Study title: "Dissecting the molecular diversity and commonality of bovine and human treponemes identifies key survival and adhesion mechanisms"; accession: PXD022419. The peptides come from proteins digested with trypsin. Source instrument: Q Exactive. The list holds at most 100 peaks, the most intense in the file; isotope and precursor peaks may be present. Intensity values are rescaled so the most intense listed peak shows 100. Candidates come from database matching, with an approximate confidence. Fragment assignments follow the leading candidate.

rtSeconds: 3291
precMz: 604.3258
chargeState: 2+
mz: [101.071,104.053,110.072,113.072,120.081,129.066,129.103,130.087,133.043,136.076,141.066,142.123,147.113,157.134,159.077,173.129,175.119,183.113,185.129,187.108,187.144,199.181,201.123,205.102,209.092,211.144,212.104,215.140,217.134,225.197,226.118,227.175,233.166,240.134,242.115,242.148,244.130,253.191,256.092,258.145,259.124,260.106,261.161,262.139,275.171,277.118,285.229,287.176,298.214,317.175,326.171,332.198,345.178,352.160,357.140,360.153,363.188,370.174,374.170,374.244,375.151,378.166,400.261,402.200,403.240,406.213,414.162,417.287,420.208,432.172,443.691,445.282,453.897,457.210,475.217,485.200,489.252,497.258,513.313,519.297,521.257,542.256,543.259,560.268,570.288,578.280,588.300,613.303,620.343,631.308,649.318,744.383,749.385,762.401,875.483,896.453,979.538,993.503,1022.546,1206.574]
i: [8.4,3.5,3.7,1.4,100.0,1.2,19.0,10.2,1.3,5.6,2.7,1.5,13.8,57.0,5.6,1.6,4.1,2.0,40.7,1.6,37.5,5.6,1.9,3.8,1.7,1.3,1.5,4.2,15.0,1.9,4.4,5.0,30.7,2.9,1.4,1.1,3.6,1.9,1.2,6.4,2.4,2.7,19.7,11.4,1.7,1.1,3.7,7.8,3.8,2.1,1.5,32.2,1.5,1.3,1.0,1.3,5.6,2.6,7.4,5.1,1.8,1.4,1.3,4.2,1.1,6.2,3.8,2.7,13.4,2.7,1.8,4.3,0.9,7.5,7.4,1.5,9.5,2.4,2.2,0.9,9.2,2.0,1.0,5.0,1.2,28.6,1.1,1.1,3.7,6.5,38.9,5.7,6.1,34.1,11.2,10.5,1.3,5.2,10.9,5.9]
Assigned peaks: 147.11 is y1+ +K | 275.17 is y2+ +Q | 406.21 is y3+ +M | 519.30 is y4+ +I | 620.34 is y5+ +T | 749.39 is y6+ +E | 896.45 is y7+ +F | 993.50 is y8+ +P | 497.26 is y8++ | 215.14 is b2+ +TI | 588.30 is b5+ +PFE | 129.10 is y1-H2O+ | 130.09 is y1-NH3+ | 258.15 is y2-NH3+ | 570.29 is b5-H2O+ | 187.14 is a2+ | 360.15 is int(FET-H2O) | 374.17 is int(PFE) | 378.17 is int(FET) | 475.22 is int(PFET) | 101.07 is imm Q | 104.05 is imm M | 120.08 is imm F
Candidate: TIPFETIMQK (confident)
Modified residues: none
Elemental formula: C55H90N12O16S
Precursor error: +4.3 ppm
Bonds covered: 8 of 9
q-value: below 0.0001
Protein match: M23ase beta-sheet core domain-containing protein (HMPREF9195_00171, A0AA87NPG7)
Location: 220-229
Apparently also in the isolation window: AIFLLAGTGTDK/2 at m/z 603.84, with 185.13 is b2+ | 262.14 is y2+ | 332.20 is b3+ | 363.19 is y3+ | 420.21 is y4+ | 445.28 is b4+ | 521.26 is y5+ | 578.28 is y6+ | 649.32 is y7+ | 762.40 is y8+ | 875.48 is y9+ | 1022.55 is y10+